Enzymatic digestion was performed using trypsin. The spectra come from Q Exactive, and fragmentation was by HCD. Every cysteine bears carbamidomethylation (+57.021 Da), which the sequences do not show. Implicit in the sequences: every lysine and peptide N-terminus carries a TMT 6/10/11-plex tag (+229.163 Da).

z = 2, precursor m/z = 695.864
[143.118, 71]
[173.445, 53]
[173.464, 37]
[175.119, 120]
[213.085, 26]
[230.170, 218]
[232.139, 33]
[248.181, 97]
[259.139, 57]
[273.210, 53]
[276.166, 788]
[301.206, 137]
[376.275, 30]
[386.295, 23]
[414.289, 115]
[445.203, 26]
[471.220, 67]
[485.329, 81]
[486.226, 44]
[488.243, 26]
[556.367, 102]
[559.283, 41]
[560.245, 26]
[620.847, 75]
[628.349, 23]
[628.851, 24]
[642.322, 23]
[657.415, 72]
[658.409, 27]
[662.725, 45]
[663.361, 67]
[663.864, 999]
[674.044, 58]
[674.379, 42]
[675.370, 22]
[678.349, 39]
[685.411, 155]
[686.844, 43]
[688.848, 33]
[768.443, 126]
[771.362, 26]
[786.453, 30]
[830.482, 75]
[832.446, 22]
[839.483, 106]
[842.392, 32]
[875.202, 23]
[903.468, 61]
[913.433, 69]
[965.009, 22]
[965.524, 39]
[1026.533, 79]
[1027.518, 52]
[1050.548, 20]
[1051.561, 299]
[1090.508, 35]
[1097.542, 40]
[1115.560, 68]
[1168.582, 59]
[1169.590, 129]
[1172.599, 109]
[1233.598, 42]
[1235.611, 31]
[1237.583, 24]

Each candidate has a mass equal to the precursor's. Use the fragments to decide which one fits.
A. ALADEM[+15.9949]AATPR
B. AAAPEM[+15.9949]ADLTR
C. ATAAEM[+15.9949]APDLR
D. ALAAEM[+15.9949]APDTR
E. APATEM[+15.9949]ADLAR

ALAAEM[+15.9949]APDTR, listed as D. Matches (b and y ions) = 5 for A, 5 for B, 3 for C, 13 for D and 3 for E.

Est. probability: 99%
Ions assigned: 175.119 [y1] | 230.170 [whole tag] | 259.139 [y2-NH3] | 273.210 [a1] | 276.166 [y2] | 301.206 [b1] | 386.295 [a2] | 414.289 [b2] | 471.220 [y4-NH3] | 485.329 [b3] | 488.243 [y4] | 556.367 [b4] | 559.283 [y5] | 642.322 [y6-CH4SO] | 657.415 [a5] | 663.864 [precursor-CH4SO²⁺] | 685.411 [b5] | 768.443 [b6-CH4SO] | 771.362 [y7-CH4SO] | 832.446 [b6] | 839.483 [b7-CH4SO] | 903.468 [b7] | 913.433 [y9-CH4SO] | 1051.561 [b9-CH4SO] | 1090.508 [y10] | 1097.542 [b9-H2O] | 1115.560 [b9]